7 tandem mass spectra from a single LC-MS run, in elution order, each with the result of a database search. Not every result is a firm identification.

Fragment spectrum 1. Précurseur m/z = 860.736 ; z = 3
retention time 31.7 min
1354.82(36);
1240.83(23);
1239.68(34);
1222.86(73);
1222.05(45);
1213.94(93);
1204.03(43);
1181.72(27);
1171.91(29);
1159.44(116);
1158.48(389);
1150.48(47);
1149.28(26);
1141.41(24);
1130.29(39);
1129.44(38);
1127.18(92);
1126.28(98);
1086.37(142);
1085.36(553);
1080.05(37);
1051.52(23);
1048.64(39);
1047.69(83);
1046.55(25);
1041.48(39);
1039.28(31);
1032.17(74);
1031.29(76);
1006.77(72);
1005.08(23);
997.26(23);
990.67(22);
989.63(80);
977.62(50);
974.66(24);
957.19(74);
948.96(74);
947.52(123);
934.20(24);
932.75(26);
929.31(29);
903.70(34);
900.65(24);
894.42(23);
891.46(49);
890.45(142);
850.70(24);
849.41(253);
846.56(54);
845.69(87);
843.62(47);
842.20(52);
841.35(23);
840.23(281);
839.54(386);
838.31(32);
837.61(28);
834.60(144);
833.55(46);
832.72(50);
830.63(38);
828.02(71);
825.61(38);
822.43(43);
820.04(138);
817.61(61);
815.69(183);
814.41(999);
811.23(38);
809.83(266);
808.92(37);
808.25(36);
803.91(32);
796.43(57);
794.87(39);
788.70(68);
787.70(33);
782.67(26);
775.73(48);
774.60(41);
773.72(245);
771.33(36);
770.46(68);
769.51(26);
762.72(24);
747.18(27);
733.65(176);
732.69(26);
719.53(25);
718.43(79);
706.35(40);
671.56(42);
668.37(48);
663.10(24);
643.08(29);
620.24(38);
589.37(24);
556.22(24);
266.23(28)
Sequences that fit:
1) HQGVM[+15.9949]VGMGQK[+57.0215]DSYVGDEAQSKR, 0.50
2) HQGVM[+15.9949]VGMGQKD[+57.0215]SYVGDEAQSKR, 0.25
3) none of these, 0.25
Peak assignments under the best match:
589.37,y5
718.43,y6
890.45,y8
989.63,y9
1239.68,y11
770.46,y13++
834.60,y14++
1080.05,y19++
1158.48,y21++
266.23,b2
668.37,b6
1041.48,b10
845.69,b15++
839.54,b8-NH3
719.53,y6 13C
891.46,y8 13C
990.67,y9 13C
1240.83,y11 13C

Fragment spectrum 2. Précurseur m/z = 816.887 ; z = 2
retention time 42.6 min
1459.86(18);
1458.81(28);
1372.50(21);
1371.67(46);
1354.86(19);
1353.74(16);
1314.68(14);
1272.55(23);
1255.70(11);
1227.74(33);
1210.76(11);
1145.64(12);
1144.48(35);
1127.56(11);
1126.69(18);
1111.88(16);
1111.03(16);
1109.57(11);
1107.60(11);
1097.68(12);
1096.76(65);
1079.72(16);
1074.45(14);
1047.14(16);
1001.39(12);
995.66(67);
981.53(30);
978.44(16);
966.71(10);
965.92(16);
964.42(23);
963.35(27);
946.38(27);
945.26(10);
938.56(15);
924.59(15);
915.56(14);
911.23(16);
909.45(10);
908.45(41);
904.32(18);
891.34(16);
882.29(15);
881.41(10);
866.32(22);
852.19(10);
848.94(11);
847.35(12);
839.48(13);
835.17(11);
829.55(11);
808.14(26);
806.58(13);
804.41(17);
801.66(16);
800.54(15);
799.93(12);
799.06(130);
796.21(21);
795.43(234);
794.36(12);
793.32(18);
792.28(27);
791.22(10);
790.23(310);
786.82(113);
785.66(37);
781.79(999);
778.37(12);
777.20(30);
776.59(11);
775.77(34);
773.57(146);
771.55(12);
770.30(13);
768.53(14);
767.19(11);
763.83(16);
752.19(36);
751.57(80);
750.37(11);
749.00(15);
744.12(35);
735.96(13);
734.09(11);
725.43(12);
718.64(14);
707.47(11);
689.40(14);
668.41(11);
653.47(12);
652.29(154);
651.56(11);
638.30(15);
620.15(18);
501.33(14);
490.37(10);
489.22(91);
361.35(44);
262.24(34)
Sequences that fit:
1) GSSSSMTSR[+0.9840]VYQVSR, 0.90
Explained intensity: 23%
From protein: Desmin (Des, P31001)
Peak assignments:
262.24,y2
361.35,y3
489.22,y4
652.29,y5
751.57,y6
908.45,y7
995.66,y8
1096.76,y9
1227.74,y10
981.53,b10
1144.48,b11
1272.55,b12
1371.67,b13
1458.81,b14
963.35,b10-H2O
808.14,parent-H2O++
490.37,y4 13C
653.47,y5 13C
909.45,y7 13C
1097.68,y9 13C
1145.64,b11 13C
1372.50,b13 13C
1459.86,b14 13C

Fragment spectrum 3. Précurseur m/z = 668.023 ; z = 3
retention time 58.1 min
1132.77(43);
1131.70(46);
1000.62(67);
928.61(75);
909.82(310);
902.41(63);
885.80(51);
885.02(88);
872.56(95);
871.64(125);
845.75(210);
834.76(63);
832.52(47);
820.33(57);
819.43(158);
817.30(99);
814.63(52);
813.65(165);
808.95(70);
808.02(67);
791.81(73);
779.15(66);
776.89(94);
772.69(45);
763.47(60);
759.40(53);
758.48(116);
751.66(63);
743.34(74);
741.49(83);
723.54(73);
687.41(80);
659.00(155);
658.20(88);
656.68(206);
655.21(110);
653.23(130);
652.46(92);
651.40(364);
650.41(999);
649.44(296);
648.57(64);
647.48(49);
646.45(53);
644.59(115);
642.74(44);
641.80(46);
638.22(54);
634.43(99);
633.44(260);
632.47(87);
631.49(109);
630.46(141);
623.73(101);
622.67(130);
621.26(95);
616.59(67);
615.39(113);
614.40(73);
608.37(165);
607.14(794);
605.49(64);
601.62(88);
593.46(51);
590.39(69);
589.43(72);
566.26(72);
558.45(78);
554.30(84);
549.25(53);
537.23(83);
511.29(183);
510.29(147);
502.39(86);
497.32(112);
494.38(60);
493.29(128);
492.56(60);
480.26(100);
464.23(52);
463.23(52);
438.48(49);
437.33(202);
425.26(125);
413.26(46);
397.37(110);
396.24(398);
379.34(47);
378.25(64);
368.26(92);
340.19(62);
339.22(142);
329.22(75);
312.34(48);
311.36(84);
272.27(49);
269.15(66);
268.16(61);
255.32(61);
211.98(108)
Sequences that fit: no reliable match

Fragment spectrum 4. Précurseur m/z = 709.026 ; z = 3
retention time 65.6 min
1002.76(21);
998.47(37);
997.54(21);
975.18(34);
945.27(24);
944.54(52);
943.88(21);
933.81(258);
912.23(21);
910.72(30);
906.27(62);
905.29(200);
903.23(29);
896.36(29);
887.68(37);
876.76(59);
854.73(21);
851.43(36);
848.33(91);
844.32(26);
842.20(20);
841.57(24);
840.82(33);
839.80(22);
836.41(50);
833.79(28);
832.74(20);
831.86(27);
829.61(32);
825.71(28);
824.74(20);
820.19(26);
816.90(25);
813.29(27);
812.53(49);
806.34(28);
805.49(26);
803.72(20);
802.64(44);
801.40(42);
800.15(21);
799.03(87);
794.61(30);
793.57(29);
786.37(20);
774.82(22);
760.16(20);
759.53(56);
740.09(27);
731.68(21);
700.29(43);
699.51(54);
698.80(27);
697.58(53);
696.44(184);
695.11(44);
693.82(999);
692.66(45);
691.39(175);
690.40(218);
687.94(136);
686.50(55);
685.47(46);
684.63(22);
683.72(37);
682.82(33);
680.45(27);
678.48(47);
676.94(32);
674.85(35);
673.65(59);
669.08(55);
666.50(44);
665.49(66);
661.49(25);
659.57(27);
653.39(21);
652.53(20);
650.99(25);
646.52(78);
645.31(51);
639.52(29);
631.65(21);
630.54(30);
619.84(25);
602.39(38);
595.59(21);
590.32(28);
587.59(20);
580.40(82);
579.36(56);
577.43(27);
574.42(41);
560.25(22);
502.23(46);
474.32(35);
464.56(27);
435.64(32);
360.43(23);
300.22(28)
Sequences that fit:
1) MK[+57.0215]NAYEESLDQLETLKR, 0.50
2) [+57.0215]-MKNAYEESLDQLETLKR, 0.15
3) none of these, 0.35
Peak assignments under the best match:
646.52,y5
759.53,y6
887.68,y7
848.33,y14++
905.29,y15++

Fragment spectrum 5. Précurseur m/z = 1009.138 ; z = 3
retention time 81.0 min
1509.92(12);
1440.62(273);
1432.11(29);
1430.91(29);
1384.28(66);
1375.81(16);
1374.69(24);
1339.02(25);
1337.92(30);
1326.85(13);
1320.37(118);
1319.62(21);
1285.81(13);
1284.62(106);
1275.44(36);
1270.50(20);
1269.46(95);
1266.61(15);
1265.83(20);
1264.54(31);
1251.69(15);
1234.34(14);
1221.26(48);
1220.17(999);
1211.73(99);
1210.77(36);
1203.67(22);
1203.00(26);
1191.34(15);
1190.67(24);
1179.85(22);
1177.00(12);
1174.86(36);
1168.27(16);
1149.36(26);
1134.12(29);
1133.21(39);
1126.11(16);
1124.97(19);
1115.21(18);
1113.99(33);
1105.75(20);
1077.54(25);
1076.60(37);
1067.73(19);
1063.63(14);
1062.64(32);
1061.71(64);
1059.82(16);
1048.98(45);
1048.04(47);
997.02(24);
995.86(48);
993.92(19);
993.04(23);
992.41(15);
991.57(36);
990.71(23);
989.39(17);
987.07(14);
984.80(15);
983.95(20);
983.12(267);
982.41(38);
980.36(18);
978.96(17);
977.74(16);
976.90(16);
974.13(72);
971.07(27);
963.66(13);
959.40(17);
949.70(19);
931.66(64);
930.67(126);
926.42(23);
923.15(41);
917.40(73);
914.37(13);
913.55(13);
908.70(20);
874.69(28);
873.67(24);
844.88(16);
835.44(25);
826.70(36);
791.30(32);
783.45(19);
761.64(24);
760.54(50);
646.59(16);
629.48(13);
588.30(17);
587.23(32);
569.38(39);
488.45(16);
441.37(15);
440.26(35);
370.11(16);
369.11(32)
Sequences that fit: unknown

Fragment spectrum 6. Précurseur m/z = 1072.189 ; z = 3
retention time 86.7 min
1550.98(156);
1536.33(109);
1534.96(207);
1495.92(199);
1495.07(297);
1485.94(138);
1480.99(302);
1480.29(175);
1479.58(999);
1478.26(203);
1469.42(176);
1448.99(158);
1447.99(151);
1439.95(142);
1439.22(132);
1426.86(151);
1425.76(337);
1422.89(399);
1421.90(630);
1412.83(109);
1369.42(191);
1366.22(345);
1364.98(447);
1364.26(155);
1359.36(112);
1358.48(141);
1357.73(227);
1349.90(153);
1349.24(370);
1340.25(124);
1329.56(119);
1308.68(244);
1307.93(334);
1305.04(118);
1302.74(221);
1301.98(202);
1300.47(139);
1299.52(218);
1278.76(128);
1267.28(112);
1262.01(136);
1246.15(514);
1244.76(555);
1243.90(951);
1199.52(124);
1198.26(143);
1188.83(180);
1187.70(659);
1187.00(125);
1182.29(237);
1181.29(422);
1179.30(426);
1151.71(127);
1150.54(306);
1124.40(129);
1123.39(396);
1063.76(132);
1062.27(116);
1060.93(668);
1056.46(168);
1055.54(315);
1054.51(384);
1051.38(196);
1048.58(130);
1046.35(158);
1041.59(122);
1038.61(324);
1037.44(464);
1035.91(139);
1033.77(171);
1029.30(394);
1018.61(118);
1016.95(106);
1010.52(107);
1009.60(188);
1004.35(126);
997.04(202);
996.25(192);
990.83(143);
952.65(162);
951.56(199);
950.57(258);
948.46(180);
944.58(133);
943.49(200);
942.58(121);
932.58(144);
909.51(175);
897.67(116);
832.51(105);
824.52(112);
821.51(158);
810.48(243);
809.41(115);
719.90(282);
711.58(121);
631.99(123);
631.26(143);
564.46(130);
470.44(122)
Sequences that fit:
1) EKN[+0.9840]DLQLQVQAEAEGLADAEERC[+57.0215]DQLIK, 0.40
2) EKNDLQLQVQ[+0.9840]AEAEGLADAEERC[+57.0215]DQLIK, 0.35
3) EKNDLQLQ[+0.9840]VQAEAEGLADAEERC[+57.0215]DQLIK, 0.10
4) EKNDLQ[+0.9840]LQVQAEAEGLADAEERC[+57.0215]DQLIK, 0.10
From protein: Myosin-2 (Myh2, G3UW82)
Peak assignments under the best match:
932.58,y7
809.41,y14++
909.51,y16++
1009.60,y18++
1123.39,y20++
1187.00,y21++
1243.90,y22++
1307.93,y23++
1364.26,y24++
1479.58,y26++
1029.30,y27+++
1357.73,b24++
1478.26,b26++
1412.83,b25-H2O++ or y25-H2O++
1421.90,y25++ or b25++

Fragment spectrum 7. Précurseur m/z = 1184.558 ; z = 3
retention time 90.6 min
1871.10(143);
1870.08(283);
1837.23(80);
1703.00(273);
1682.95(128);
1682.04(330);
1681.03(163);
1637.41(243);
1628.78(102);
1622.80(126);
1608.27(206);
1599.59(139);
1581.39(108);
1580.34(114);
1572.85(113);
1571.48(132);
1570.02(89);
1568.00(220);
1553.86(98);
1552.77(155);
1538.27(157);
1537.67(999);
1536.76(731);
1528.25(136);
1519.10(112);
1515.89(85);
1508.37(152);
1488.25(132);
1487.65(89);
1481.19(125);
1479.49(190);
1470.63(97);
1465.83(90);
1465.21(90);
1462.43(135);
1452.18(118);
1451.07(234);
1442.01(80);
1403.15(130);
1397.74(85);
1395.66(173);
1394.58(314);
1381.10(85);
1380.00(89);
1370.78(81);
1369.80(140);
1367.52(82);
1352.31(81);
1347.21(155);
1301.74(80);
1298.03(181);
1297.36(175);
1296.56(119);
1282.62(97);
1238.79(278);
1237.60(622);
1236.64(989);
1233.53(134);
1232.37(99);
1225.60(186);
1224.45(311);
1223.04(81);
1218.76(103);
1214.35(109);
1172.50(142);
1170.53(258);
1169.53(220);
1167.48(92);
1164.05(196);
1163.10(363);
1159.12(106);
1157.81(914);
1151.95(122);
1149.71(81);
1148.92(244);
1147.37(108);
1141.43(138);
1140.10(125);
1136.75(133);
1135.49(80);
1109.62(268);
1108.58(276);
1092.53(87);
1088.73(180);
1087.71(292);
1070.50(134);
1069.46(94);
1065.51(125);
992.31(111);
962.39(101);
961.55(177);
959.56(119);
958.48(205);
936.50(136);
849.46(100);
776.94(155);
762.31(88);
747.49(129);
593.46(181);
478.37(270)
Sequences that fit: no reliable match

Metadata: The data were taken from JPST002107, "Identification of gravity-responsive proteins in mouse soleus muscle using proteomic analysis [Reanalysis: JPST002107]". The biological source of the sample is Mus musculus. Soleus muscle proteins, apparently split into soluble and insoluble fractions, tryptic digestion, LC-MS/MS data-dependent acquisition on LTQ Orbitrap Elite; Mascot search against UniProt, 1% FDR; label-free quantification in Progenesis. Proteolytic enzyme: trypsin. Note that the data were acquired on LTQ Orbitrap Elite with CID fragmentation. Fragment tolerance: 0.5 m/z.